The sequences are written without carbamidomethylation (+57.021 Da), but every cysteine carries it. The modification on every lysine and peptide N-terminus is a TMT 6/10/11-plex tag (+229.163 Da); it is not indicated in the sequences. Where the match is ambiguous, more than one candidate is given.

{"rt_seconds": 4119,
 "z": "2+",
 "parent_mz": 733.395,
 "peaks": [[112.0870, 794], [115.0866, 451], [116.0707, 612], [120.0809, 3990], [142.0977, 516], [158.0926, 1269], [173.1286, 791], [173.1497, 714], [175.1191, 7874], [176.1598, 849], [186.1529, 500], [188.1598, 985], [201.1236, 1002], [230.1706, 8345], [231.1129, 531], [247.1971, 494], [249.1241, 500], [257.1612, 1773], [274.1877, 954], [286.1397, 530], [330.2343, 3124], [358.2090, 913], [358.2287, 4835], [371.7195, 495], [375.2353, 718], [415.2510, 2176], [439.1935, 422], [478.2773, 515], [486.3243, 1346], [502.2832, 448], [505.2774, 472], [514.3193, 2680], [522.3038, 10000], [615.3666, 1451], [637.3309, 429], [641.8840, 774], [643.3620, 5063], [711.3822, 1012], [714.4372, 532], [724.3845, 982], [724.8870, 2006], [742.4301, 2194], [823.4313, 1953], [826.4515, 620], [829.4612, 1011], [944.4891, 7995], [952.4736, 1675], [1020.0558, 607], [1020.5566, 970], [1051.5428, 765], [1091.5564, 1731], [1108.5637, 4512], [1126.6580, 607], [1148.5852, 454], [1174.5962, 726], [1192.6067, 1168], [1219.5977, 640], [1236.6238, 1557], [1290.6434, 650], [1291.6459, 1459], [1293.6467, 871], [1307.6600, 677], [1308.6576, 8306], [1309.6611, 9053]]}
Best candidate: QGVEVSDFTVR - 0.99
PTMs: only the fixed ones
Formula: C61[13C]4H105N16[15N]O21
Explained intensity: 71%
Bonds covered: 10 of 10
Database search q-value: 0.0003
Observed mass: 1464.775 Da
Stretches of unproven order: none
Fragment matches: 112.09: R-NH3 immonium | 120.08: F immonium | 158.09: y1-NH3+ | 173.13: TV-CO internal | 175.12: y1+ | 201.12: TV internal | 230.17: cleaved tag | 231.11: FT-H2O internal | 249.12: FT internal | 257.16: y2-NH3+ | 274.19: y2+ | 286.14: GVE internal | 330.23: a1+ | 358.21: y3-NH3+ | 358.23: b1+ | 375.24: y3+ | 415.25: b2+ | 486.32: a3+ | 505.28: y4-NH3+ | 514.32: b3+ | 522.30: y4+ | 615.37: a4+ | 637.33: y5+ | 643.36: b4+ | 714.44: a5+ | 724.89: prec-NH3++ | 742.43: b5+ | 823.43: y7+ | 829.46: b6+ | 944.49: b7+ | 952.47: y8+ | 1051.54: y9+ | 1091.56: b8+ | 1108.56: y10+ | 1174.60: b9-H2O+ | 1192.61: b9+

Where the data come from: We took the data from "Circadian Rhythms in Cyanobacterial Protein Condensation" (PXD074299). Derived from Synechococcus elongatus PCC 7942 = FACHB-805. The study asks how the circadian clock controls glycogen metabolism in the cyanobacterium Synechococcus elongatus PCC 7942, focusing on rhythmic condensation of glycogen synthase GlgA. Cells collected at dawn and dusk were separated into insoluble pellet and soluble supernatant fractions, and their proteomes were compared by TMT-labelled quantitative proteomics. Conditions of this sample: strain: PCC 7942; time: dawn; extract: insoluble pellet fraction. Digestion of the proteins employed trypsin. Fragmentation: HCD; instrument: Orbitrap Fusion Lumos.